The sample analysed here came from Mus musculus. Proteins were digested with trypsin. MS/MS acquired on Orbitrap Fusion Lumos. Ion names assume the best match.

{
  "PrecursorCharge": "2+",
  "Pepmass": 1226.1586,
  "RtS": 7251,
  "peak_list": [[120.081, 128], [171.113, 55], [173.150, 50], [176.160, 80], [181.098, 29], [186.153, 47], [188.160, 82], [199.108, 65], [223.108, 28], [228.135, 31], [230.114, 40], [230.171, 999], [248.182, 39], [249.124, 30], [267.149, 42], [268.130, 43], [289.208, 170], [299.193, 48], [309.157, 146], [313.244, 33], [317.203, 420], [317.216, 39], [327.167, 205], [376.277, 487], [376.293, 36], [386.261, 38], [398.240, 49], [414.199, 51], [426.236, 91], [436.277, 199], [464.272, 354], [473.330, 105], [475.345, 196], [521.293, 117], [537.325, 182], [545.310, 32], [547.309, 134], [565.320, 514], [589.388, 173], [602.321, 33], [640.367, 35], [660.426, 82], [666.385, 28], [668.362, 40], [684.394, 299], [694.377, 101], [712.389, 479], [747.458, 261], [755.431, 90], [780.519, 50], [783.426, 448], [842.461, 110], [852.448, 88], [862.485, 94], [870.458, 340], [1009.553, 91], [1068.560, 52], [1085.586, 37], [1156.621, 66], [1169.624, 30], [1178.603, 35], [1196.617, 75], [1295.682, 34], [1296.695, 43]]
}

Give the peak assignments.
[(376.28, "y1 +K(tmt)"), (475.35, "y2 +V"), (589.39, "y3 +N"), (660.43, "y4 +A"), (747.46, "y5 +S"), (862.49, "y6 +D"), (1009.55, "y7 +F"), (1156.62, "y8 +F"), (317.20, "b1 +(tmt)-S"), (464.27, "b2 +F"), (565.32, "b3 +T"), (712.39, "b4 +F"), (783.43, "b5 +A"), (870.46, "b6 +S"), (1068.56, "b8 +PT"), (1196.62, "b9 +Q"), (1295.68, "b10 +V"), (547.31, "b3-H2O"), (694.38, "b4-H2O"), (852.45, "b6-H2O"), (1178.60, "b9-H2O"), (289.21, "a1"), (436.28, "a2"), (537.33, "a3"), (684.39, "a4"), (755.43, "a5"), (842.46, "a6"), (171.11, "internal PT-CO"), (181.10, "internal PT-H2O"), (199.11, "internal PT"), (228.14, "internal QV"), (230.11, "internal TQ"), (249.12, "internal FT"), (309.16, "internal PTQ-H2O"), (327.17, "internal PTQ"), (414.20, "internal SPTQ"), (426.24, "internal PTQV"), (120.08, "Imm-F"), (230.17, "whole tag"), (1296.70, "b10 M+1")]

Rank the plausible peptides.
{"(tmt)-SFTFASPTQVFFDSANVK(tmt)": 0.99}

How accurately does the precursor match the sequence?
The theoretical m/z is 1226.1517, which gives an error of +5.7 ppm.

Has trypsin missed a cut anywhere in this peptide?
None.

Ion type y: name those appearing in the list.
y1, y2, y3, y4, y5, y6, y7 and y8.